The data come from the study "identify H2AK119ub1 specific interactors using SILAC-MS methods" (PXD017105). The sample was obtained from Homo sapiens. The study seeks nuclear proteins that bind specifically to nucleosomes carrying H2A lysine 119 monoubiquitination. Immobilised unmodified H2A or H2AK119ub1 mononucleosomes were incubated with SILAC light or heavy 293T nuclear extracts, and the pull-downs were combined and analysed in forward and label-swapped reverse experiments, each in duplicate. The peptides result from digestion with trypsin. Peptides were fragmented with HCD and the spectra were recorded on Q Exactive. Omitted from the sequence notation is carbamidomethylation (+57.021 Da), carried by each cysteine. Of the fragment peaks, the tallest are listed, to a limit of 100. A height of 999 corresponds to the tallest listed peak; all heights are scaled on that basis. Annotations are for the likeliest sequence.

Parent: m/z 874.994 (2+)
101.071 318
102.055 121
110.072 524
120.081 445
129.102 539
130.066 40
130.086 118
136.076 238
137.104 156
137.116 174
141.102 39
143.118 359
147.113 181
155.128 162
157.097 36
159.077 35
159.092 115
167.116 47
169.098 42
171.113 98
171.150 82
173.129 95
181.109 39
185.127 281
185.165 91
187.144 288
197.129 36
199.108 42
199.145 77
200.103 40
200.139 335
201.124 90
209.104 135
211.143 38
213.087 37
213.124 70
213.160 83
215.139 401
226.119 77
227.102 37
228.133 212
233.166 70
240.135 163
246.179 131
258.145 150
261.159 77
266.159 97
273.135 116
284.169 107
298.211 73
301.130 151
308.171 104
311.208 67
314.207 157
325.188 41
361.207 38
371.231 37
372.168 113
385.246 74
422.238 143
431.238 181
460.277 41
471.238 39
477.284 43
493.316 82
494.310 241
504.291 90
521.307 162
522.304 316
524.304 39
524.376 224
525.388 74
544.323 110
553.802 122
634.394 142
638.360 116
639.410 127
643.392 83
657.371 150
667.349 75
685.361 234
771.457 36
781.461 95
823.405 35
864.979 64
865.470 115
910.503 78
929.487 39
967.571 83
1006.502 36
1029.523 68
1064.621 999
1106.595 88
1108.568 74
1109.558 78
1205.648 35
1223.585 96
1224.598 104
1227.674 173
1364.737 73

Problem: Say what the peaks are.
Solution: 155.128 [y1], 284.169 [y2], 431.238 [y3], 544.323 [y4], 643.392 [y5], 771.457 [y6], 967.571 [y8], 1064.621 [y9], 1227.674 [y10], 1364.737 [y11], 215.139 [b2], 314.207 [b3], 385.246 [b4], 522.304 [b5], 685.361 [b6], 1106.595 [b10], 553.802 [b10++], 1205.648 [b11], 137.116 [y1-H2O], 266.159 [y2-H2O], 524.304 [y9-NH3++], 197.129 [b2-H2O], 504.291 [b5-H2O], 667.349 [b6-H2O], 187.144 [a2], 494.310 [a5], 657.371 [a6], 308.171 [internal VAH], 325.188 [internal PVQ], 372.168 [internal AHY], 422.238 [internal PPVQ], 471.238 [internal VAHY], 521.307 [internal PPVQV], 634.394 [internal PPVQVL], 101.071 [imm Q], 102.055 [imm E], 110.072 [imm H], 120.081 [imm F], 136.076 [imm Y]

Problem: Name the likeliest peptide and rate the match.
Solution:
1. TLVAHYPPVQVLFEK[+8.0142] [99%]

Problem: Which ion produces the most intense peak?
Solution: The peak at m/z 1064.621 comes from y9, that is, the last 9 residues (PPVQVLFEK), charge 1+.